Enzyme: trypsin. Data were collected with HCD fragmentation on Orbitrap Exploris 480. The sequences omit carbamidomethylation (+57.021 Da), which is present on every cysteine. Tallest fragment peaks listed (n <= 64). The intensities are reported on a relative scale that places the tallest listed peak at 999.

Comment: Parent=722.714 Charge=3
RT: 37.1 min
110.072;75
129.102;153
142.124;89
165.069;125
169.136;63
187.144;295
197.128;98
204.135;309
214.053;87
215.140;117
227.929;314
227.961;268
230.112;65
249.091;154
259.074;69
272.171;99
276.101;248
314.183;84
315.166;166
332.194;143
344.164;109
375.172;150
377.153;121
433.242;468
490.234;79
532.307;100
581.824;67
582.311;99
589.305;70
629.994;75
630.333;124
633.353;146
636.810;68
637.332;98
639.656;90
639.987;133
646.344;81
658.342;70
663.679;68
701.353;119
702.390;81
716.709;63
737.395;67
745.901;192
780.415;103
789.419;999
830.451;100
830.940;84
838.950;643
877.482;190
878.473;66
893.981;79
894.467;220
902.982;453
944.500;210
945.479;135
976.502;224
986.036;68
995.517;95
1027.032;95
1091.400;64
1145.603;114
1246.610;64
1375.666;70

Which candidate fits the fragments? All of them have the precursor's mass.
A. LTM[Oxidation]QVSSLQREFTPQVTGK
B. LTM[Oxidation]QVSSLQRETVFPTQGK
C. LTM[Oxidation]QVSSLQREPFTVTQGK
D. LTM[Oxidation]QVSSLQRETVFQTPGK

LTM[Oxidation]QVSSLQREPFTVTQGK, choice C. Matched b and y ions by option: 14 for A, 15 for B, 18 for C and 13 for D.

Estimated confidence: 99%
Labelled peaks: 204.135 = y2, 332.194 = y3, 433.242 = y4, 532.307 = y5, 633.353 = y6, 780.415 = y7, 877.482 = y8, 581.824 = y10++, 702.390 = y12++, 745.901 = y13++, 789.419 = y14++, 838.950 = y15++, 902.982 = y16++, 976.502 = y17++, 1027.032 = y18++, 215.140 = b2, 490.234 = b4, 589.305 = b5, 129.102 = y1-H2O, 314.183 = y3-H2O, 315.166 = y3-NH3, 1145.603 = y10-NH3, 637.332 = y11-NH3++, 737.395 = y13-NH3++, 830.451 = y15-NH3++, 893.981 = y16-H2O++, 894.467 = y16-NH3++, 944.500 = y17-CH4SO++, 197.128 = b2-H2O, 344.164 = b3-H2O, 636.810 = b11-NH3++, 187.144 = a2, 716.709 = precursor-H2O+++, 230.112 = int. TQ, 249.091 = int. TM[Oxidation], 276.101 = int. M[Oxidation]Q, 375.172 = int. M[Oxidation]QV, 377.153 = int. TM[Oxidation]Q